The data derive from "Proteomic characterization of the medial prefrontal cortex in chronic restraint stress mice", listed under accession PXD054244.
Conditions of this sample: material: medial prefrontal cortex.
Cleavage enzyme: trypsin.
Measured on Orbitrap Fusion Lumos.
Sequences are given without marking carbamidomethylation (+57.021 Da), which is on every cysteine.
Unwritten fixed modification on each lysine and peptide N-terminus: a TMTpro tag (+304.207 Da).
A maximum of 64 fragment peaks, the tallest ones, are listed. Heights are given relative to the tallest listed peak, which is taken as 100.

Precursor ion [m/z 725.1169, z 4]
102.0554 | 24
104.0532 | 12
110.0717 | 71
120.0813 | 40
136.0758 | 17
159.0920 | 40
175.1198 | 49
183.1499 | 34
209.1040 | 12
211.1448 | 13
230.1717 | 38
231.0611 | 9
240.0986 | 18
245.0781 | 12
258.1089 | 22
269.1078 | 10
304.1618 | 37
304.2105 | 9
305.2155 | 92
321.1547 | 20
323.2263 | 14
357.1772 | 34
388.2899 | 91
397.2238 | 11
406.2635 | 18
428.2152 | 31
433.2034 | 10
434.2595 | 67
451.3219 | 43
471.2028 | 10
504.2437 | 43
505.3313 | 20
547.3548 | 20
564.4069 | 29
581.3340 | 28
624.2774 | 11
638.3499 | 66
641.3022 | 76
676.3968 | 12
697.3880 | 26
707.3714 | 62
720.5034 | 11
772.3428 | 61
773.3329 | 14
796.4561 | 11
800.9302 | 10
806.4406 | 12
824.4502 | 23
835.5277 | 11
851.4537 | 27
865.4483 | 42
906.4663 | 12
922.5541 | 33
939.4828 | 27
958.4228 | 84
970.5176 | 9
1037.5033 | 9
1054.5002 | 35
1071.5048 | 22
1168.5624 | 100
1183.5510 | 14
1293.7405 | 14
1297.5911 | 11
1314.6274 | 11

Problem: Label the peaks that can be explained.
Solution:
- y(1), 175.1198
- y(2), 304.1618
- y(3), 433.2034
- y(4), 504.2437
- y(5), 641.3022
- y(5)++, 321.1547
- y(6), 772.3428
- y(7), 958.4228
- y(8), 1071.5048
- y(9), 1168.5624
- y(10)++, 800.9302
- y(14)++, 1037.5033
- b(1), 434.2595
- b(2), 581.3340
- b(3), 638.3499
- b(5), 824.4502
- b(6), 939.4828
- b(7), 1054.5002
- b(8), 1183.5510
- b(9), 1297.5911
- b(10)++, 865.4483
- b(12)++, 970.5176
- y(5)-NH3, 624.2774
- y(7)-NH3++, 471.2028
- b(4)-H2O, 707.3714
- b(5)-H2O, 806.4406
- a(1), 406.2635
- a(5), 796.4561
- internal PI-CO, 183.1499
- internal HA, 209.1040
- internal PI, 211.1448
- internal DD, 231.0611
- internal DE, 245.0781
- internal MH, 269.1078
- internal PIW, 397.2238
- internal NK, 547.3548
- internal ENK, 676.3968
- E immonium, 102.0554
- M immonium, 104.0532
- H immonium, 110.0717
- F immonium, 120.0813
- W immonium, 159.0920
- cleaved tag, 305.2155

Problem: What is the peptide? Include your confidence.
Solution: EFGSVDDENKPIWMHAEER, probability 0.99

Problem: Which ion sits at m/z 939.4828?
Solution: Ion: b(6). m/z: 939.4828. Corresponds to the first 6 residues (EFGSVD), charge 1+.

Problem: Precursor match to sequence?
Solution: The calculated m/z is 725.1150, so the error is +2.6 ppm.